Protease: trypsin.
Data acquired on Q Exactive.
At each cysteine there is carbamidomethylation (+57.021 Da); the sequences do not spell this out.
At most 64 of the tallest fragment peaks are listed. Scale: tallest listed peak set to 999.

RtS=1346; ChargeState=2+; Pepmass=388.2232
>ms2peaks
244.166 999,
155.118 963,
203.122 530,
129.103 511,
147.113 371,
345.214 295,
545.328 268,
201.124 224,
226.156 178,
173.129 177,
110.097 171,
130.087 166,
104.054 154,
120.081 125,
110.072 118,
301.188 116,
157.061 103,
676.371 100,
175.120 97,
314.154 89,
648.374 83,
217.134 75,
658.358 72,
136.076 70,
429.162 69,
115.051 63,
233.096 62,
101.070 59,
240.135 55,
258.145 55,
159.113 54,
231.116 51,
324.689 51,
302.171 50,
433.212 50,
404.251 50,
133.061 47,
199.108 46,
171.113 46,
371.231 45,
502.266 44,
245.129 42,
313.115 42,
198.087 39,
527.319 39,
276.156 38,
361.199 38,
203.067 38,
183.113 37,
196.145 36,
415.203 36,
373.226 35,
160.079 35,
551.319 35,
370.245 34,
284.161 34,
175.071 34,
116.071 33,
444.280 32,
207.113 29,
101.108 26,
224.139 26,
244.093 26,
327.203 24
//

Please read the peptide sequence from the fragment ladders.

The precursor at m/z 388.2232, charge 2+, has a neutral mass of 774.432 Da.

y ladder from the C-terminus, baseline water + proton = 19.018:
y1 147.113: +128.095 = K
y2 244.166: +97.053 = P
y3 345.214: +101.048 = T
y4 444.280: +99.066 = V
y5 545.328: +101.048 = T
y6 676.371: +131.043 = M
Intact peptide (MH+) less the final y ion: 99.07 = V

The spectrum is assigned to VMTVTPK, calculated mass 774.431 Da.

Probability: 99%
Peaks accounted for: 244.166 = y_2, 203.122 = a_2, 129.103 = y_1-18, 147.113 = y_1, 345.214 = y_3, 545.328 = y_5, 201.124 = internal-TV, 226.156 = y_2-18, 173.129 = internal-TV-28, 130.087 = y_1-17, 104.054 = imm(M), 676.371 = y_6, 314.154 = b_3-18, 658.358 = y_6-18, 233.096 = internal-MT, 231.116 = b_2, 302.171 = internal-TVT, 433.212 = internal-MTVT, 199.108 = internal-TP, 171.113 = internal-TP-28, 527.319 = y_5-18, 183.113 = internal-TV-18, 284.161 = internal-TVT-18, 444.280 = y_4, 101.108 = imm(K), 327.203 = y_3-18